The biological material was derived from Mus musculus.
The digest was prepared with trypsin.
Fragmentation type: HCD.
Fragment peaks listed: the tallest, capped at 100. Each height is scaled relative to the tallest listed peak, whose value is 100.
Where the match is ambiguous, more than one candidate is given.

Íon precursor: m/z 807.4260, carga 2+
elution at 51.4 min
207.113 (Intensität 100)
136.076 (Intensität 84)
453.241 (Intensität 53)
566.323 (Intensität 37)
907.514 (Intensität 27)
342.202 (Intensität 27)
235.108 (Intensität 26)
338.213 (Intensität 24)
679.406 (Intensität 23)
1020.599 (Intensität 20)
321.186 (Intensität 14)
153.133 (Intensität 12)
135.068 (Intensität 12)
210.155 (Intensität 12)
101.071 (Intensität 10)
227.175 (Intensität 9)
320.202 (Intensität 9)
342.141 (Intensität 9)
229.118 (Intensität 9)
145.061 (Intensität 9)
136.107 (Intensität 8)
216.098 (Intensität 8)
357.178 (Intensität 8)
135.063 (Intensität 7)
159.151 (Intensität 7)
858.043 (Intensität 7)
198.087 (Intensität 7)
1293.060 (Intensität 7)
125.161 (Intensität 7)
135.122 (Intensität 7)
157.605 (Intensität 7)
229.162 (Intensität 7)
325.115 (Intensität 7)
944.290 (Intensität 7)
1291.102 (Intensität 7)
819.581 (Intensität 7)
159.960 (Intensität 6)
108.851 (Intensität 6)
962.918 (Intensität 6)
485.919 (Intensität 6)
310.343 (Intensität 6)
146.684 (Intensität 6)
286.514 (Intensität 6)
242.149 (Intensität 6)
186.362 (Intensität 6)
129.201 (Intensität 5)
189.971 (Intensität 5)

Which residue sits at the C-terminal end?
Lysine [K].

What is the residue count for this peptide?
The peptide is 15 residues long.

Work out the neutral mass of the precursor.
1612.837 Da = 2 × (m/z − 1.00728).

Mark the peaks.
ion	m/z
y1	153.133
y2	210.155
y3	338.213
y4	453.241
y5	566.323
y6	679.406
y8	907.514
y9	1020.599
b2	235.108
y1-H2O	135.122
y1-NH3	136.107
y3-H2O	320.202
y3-NH3	321.186
a2	207.113
int. SG	145.061
int. SQ-H2O	198.087
int. SQ	216.098
int. IL	227.175
int. ID	229.118
int. QI	242.149
int. IDI	342.202
int. QID	357.178
imm Q	101.071
imm Y	136.076

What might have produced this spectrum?
AYSGSQIDILIDQGK(+6) - 99%